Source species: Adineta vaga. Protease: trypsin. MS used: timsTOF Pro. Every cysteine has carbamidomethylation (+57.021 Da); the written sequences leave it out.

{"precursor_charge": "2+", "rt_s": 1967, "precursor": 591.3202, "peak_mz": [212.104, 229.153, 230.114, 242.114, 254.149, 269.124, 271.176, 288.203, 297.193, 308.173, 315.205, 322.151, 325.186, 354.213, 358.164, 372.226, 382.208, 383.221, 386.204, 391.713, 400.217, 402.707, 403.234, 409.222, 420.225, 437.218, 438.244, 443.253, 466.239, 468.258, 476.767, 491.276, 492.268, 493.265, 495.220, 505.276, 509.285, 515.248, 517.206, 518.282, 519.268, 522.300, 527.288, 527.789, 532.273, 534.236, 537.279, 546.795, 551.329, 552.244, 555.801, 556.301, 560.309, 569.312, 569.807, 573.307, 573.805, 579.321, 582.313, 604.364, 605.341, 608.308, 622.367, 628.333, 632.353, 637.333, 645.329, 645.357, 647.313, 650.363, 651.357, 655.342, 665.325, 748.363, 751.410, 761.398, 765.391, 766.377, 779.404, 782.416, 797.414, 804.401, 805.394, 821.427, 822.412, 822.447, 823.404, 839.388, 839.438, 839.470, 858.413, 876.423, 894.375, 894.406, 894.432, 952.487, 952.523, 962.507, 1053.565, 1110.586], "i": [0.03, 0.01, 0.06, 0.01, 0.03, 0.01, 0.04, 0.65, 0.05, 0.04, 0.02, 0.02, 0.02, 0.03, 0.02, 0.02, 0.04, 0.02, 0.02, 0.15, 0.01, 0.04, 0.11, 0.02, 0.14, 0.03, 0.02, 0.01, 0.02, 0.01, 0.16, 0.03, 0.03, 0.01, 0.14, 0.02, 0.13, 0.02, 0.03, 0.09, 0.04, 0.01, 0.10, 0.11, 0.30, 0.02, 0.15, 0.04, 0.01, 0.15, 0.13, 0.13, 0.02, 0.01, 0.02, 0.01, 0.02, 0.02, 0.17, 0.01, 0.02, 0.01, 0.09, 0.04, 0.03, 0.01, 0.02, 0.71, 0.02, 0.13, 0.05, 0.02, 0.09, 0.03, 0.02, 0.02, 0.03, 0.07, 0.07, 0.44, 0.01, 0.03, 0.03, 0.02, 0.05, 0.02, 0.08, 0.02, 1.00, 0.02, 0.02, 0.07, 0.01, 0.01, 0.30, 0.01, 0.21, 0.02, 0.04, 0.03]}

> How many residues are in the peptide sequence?
Residues: 11.

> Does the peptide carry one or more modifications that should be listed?
No, none.

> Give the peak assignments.
839.44 = y7, 645.36 = y5, 288.20 = y2, 782.42 = y6, 532.27 = y4, 894.43 = b9, 952.52 = y8, 582.31 = precursor-H2O++, 476.77 = y8++, 391.71 = y6++, 537.28 = b6, 420.23 = y7++, 495.22 = internal-HLED, 509.29 = a6, 556.30 = y10++ 13C, 650.36 = b7, 555.80 = y10++, 403.23 = y3, 527.79 = y9++ 13C, 527.29 = y9++, 622.37 = a7, 518.28 = y9-H2O++, 876.42 = b9-H2O, 779.40 = b8, 230.11 = b3, 822.41 = y7-NH3, 546.80 = y10-H2O++, 519.27 = b6-H2O, 308.17 = internal-LGH, 1053.57 = y9, 382.21 = b5-H2O, 628.33 = y5-NH3, 271.18 = y2-NH3, 437.22 = internal-GHLE, 632.35 = b7-H2O, 212.10 = b3-H2O, 765.39 = y6-NH3, 1110.59 = y10, 409.22 = internal-TLGH, 372.23 = a5, 821.43 = y7-H2O, 358.16 = internal-LED, 325.19 = b4-H2O, 386.20 = y3-NH3, 515.25 = y4-NH3, 761.40 = b8-H2O, 751.41 = a8, 400.22 = b5

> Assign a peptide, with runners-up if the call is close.
AGTLGHLEDLR
Reliability: 0.99

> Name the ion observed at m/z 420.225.
The annotation at m/z 420.225 is y7++, which stands for the last 7 residues (GHLEDLR), charge 2+.

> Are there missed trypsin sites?
Zero.